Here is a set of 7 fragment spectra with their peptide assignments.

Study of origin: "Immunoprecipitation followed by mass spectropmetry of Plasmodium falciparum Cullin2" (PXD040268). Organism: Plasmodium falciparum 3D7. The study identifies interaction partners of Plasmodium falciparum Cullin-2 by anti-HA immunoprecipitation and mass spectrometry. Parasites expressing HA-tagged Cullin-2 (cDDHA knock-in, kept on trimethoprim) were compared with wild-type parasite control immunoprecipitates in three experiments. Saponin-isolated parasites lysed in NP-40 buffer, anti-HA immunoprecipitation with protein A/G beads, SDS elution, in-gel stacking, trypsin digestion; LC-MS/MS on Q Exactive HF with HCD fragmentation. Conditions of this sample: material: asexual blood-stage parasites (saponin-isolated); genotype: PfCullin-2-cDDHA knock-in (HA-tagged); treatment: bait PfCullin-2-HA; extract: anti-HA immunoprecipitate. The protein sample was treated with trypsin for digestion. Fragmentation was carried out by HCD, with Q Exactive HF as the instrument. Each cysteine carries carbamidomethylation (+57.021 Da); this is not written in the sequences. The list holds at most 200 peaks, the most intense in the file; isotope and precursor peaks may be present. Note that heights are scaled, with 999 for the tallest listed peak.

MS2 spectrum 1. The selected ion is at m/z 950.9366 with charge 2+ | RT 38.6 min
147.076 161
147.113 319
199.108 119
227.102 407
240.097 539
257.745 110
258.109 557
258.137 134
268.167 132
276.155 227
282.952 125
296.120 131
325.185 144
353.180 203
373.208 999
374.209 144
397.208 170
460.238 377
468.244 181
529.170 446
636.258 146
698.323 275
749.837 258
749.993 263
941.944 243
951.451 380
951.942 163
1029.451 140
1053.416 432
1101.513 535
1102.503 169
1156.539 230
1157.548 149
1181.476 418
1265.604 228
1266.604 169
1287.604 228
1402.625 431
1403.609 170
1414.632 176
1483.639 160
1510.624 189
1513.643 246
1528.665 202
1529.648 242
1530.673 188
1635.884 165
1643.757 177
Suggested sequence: EQLQDMGLEDLFSPEK, carrying a sodium ion in place of a proton (+21.982 Da) at an undetermined site - 90%
Species: Bos taurus
Explained peaks: 147.113 y1 +K; 276.155 y2 +E; 373.208 y3 +P; 460.238 y4 +S; 1156.539 y10; 1287.604 y11 +M; 1402.625 y12 +D; 1530.673 y13 +Q; 1643.757 y14 +L; 258.109 b2 +EQ; 1181.476 b10; 1528.665 b13 +LFS; 1513.643 y13-17; 240.097 b2-18; 353.180 b3-18; 199.108 int PE-28; 227.102 int PE; 374.209 y3 iso1; 1157.548 y10 iso1

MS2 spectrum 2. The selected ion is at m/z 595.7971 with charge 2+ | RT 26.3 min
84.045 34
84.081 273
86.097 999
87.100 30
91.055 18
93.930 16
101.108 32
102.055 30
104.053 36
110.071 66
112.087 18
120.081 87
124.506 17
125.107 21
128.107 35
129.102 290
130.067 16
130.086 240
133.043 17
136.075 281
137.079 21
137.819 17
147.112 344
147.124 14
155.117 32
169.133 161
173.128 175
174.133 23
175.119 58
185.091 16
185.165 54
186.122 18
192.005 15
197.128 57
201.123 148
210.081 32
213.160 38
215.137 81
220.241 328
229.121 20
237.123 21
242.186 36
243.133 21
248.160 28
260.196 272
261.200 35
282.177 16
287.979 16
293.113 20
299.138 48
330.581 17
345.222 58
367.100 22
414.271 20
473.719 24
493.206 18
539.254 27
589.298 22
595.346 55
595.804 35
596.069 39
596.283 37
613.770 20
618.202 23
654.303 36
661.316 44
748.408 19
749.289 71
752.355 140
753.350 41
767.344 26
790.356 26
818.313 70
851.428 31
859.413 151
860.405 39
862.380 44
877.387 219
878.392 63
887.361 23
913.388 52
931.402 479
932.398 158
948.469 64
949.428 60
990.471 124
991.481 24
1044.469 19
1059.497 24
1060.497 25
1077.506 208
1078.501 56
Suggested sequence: LSISETYDLK, carrying a sodium ion in place of a proton (+21.982 Da) at an undetermined site - 90%
Species: Bos taurus
Explained peaks: 147.112 y1 +K; 260.196 y2 +L; 661.316 y5 +TYD[Cation:Na]; 790.356 y6 +E; 877.387 y7 +S; 990.471 y8 +I; 1077.506 y9 +S; 539.254 y9(2+); 201.123 b2 +LS; 931.402 b8; 129.102 y1-18; 130.086 y1-17; 242.186 y2-18; 1059.497 y9-18; 913.388 b8-18; 173.128 a2; 84.045 immonium E-18; 84.081 immonium K-17; 86.097 immonium L/I; 101.108 immonium K; 102.055 immonium E; 136.075 immonium Y; 87.100 immonium L/I iso1; 137.079 immonium Y iso1; 174.133 a2 iso1; 261.200 y2 iso1; 878.392 y7 iso1; 932.398 b8 iso1; 991.481 y8 iso1; 1060.497 y9-18 iso1; 1078.501 y9 iso1

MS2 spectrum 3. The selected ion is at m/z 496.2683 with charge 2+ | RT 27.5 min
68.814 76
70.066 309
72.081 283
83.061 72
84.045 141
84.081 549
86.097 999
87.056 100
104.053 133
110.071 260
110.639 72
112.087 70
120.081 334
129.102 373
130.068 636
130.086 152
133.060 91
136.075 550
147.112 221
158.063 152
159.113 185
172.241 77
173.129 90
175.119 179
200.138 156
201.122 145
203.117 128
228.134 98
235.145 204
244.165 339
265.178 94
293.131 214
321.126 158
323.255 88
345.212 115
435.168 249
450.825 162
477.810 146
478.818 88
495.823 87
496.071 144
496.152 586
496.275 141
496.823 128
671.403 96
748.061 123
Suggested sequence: [Delta:H(2)C(2)]-MYNIVTPK - 90%
Calculated mass: 990.5208 Da; Bond coverage: 6 of 7; Species: Plasmodium falciparum
Explained peaks: 147.112 y1 +K; 244.165 y2 +P; 345.212 y3 +T; 671.403 y6 +NIV; 158.063 b1 +[Delta:H(2)C(2)]-M; 321.126 b2 +Y; 435.168 b3 +N; 129.102 y1-18; 130.086 y1-17; 130.068 a1; 293.131 a2; 173.129 int VT-28; 200.138 int NI-28; 201.122 int VT; 228.134 int NI; 70.066 immonium P; 72.081 immonium V; 84.081 immonium K-17; 86.097 immonium L/I; 87.056 immonium N; 104.053 immonium M; 136.075 immonium Y

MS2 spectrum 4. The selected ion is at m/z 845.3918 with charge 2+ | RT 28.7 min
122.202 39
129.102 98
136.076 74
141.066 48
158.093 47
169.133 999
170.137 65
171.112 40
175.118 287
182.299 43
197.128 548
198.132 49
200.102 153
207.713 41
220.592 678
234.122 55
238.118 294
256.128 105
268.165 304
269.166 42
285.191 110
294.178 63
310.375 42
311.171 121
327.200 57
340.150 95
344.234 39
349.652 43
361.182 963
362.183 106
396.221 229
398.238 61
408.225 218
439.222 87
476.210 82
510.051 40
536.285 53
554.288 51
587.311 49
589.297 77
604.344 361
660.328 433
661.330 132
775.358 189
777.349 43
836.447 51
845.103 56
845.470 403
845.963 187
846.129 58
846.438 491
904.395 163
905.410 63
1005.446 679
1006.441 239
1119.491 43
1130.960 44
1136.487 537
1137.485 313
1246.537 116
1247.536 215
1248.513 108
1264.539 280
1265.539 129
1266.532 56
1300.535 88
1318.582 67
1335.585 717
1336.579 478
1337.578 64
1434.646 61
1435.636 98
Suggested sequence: GTPVAQMTEDAIDGER - 99%
Calculated mass: 1688.7676 Da; Bond coverage: 12 of 15; Species: Bos taurus; Specificity: one end was not made by the enzyme
Explained peaks: 175.118 y1 +R; 361.182 y3 +GE; 476.210 y4 +D; 589.297 y5 +I; 660.328 y6 +A; 775.358 y7 +D; 904.395 y8 +E; 1005.446 y9 +T; 1136.487 y10 +M; 1264.539 y11 +Q; 1335.585 y12 +A; 1434.646 y13 +V; 256.128 b3 +GTP; 554.288 b6 +VAQ; 158.093 y1-17; 1246.537 y11-18; 1247.536 y11-17; 141.066 b2-18; 238.118 b3-18; 408.225 b5-18; 536.285 b6-18; 169.133 int PV-28; 171.112 int VA; 197.128 int PV; 200.102 int AQ; 268.165 int PVA; 396.221 int PVAQ; 170.137 int PV-28 iso1; 198.132 int PV iso1; 269.166 int PVA iso1; 362.183 y3 iso1; 661.330 y6 iso1; 1006.441 y9 iso1; 1137.485 y10 iso1; 1265.539 y11 iso1; 1266.532 y11 iso2; 1336.579 y12 iso1; 1337.578 y12 iso2

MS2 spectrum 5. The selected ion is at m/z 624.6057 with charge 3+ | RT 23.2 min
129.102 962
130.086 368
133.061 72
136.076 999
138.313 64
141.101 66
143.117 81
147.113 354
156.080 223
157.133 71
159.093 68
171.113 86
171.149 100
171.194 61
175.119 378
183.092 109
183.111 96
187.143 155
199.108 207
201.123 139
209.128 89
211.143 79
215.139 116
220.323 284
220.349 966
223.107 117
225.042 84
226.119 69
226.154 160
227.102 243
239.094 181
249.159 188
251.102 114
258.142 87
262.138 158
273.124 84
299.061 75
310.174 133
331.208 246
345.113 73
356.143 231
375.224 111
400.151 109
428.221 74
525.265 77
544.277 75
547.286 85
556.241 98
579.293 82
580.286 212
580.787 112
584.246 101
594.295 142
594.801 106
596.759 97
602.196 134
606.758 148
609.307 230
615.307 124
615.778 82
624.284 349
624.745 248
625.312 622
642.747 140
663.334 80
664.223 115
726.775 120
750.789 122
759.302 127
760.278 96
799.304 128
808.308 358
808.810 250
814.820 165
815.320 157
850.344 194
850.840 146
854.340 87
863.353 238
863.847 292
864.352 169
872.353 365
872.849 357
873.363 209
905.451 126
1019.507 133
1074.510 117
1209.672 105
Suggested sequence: KPEEVTNEEYASFYK + a calcium ion in place of two protons (+37.947 Da) (site open) - 90%
Species: Plasmodium falciparum
Explained peaks: 147.113 y1 +K; 310.174 y2 +Y; 544.277 y4 +SF; 615.307 y5 +A; 759.302 y12(2+); 872.353 y14(2+) +PE; 226.154 b2 +KP; 863.353 b14(2+); 129.102 y1-18; 130.086 y1-17; 750.789 y12-17(2+); 814.820 y13-18(2+); 863.847 y14-17(2+); 209.128 b2-17; 854.340 b14-18(2+); 136.076 immonium Y; 815.320 y13-18(2+) iso1; 864.352 y14-17(2+) iso1; 872.849 y14(2+) iso1

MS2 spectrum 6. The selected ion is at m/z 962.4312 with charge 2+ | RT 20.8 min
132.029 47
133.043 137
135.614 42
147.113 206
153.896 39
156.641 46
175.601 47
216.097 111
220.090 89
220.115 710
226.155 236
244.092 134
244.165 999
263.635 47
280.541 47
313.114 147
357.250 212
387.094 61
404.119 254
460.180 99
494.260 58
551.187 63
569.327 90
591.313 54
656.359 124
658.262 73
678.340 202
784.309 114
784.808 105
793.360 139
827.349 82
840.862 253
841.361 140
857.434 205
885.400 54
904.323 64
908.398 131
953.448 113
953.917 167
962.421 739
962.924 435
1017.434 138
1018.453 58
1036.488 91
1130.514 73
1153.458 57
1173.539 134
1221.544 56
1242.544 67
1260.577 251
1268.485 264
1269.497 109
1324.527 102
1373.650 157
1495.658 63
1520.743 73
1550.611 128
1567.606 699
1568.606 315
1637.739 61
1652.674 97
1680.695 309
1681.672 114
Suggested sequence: NECFLSHKDDSPDLPK, carrying a sodium ion in place of a proton (+21.982 Da) at an undetermined site - 90%
Species: Bos taurus
Explained peaks: 147.113 y1 +K; 244.165 y2 +P; 357.250 y3 +L; 494.260 y4 +D[Cation:Na]; 591.313 y5 +P; 678.340 y6 +S; 793.360 y7 +D; 908.398 y8 +D; 1036.488 y9 +K; 1173.539 y10 +H; 1260.577 y11 +S; 1373.650 y12 +L; 1520.743 y13 +F; 244.092 b2 +NE; 404.119 b3 +C; 551.187 b4 +F; 1567.606 b13; 784.309 b13(2+); 1680.695 b14 +L; 840.862 b14(2+); 226.155 y2-18; 387.094 b3-17; 658.262 b11-18(2+); 216.097 a2; 953.917 parent-17(2+); 962.421 parent(2+); 133.043 immonium C(cam); 784.808 b13(2+) iso1; 841.361 b14(2+) iso1; 962.924 parent(2+) iso1; 1568.606 b13 iso1

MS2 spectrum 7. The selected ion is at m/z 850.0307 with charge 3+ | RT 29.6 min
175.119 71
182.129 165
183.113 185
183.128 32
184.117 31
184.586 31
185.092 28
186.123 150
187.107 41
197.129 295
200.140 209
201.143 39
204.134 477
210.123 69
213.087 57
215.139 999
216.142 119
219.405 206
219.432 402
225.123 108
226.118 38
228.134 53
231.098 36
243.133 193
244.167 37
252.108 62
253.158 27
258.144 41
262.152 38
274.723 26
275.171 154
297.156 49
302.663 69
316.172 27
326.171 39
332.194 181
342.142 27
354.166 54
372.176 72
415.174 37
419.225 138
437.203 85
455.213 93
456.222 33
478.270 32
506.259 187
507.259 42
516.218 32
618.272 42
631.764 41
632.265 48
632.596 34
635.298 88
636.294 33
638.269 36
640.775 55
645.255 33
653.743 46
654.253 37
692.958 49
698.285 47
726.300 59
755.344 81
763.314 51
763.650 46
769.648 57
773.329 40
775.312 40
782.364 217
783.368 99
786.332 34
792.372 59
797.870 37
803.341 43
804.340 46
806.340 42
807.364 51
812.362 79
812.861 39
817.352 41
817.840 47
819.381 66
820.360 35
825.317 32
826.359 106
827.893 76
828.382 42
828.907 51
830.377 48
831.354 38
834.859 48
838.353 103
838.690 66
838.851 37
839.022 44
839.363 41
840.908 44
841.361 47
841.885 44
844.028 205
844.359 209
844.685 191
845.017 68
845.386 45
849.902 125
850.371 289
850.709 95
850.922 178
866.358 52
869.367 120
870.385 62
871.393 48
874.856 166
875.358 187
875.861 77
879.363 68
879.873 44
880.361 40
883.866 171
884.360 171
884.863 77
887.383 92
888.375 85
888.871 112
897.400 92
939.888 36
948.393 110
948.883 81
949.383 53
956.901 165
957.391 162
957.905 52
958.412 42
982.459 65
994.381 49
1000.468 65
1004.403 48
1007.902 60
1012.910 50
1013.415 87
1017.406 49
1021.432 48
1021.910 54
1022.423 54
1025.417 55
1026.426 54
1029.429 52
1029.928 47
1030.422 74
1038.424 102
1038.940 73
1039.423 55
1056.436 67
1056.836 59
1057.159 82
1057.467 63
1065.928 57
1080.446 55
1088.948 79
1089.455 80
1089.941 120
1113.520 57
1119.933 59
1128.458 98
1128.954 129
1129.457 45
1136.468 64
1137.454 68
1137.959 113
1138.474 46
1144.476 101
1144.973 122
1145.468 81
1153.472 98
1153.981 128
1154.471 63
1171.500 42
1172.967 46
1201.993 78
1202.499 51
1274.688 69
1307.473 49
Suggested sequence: EIETYHNLLEGGQEDFESSGAGK with a calcium ion in place of two protons (+37.947 Da); the site is not settled - 90%
Species: Homo sapiens
Explained peaks: 204.134 y2 +GK; 275.171 y3 +A; 332.194 y4 +G; 419.225 y5 +S; 506.259 y6 +S; 635.298 y7 +E; 782.364 y8 +F; 897.400 y9 +D; 653.743 y13(2+); 831.354 y16(2+) +LLE; 888.375 y17(2+) +N; 956.901 y18(2+) +H; 1038.424 y19(2+) +Y; 1088.948 y20(2+) +T; 1153.472 y21(2+) +E; 243.133 b2 +EI; 372.176 b3 +E; 887.383 b7; 1000.468 b8 +L; 826.359 b14(2+); 883.866 b15(2+) +D; 1021.910 b17(2+) +FE; 1137.454 b20(2+) +SSG; 1172.967 b21(2+) +A; 186.123 y2-18; 187.107 y2-17; 258.144 y3-17; 879.363 y17-18(2+); 1029.429 y19-18(2+); 1080.446 y20-17(2+); 1144.476 y21-18(2+); 225.123 b2-18; 354.166 b3-18; 455.213 b4-18; 618.272 b5-18; 755.344 b6-18; 869.367 b7-18; 982.459 b8-18; 817.352 b14-18(2+); 817.840 b14-17(2+); 874.856 b15-18(2+); 948.393 b16-18(2+); 948.883 b16-17(2+); 1012.910 b17-18(2+); 1013.415 b17-17(2+); 1056.436 b18-18(2+); 1128.458 b20-18(2+); 215.139 a2; 844.028 parent-18(3+); 200.140 int NL-28; 213.087 int ET-18; 228.134 int NL; 231.098 int ET; 252.108 int HN; 415.174 int YHN; 516.218 int TYHN; 201.143 int NL-28 iso1; 216.142 a2 iso1; 507.259 y6 iso1; 783.368 y8 iso1; 844.359 parent-18(3+) iso1; 875.358 b15-18(2+) iso1; 875.861 b15-18(2+) iso2; 888.871 y17(2+) iso1; 949.383 b16-17(2+) iso1; 1029.928 y19-18(2+) iso1; 1030.422 y19-18(2+) iso2; 1089.455 y20(2+) iso1; 1128.954 b20-18(2+) iso1; 1129.457 b20-18(2+) iso2; 1137.959 b20(2+) iso1; 1144.973 y21-18(2+) iso1; 1145.468 y21-18(2+) iso2; 1153.981 y21(2+) iso1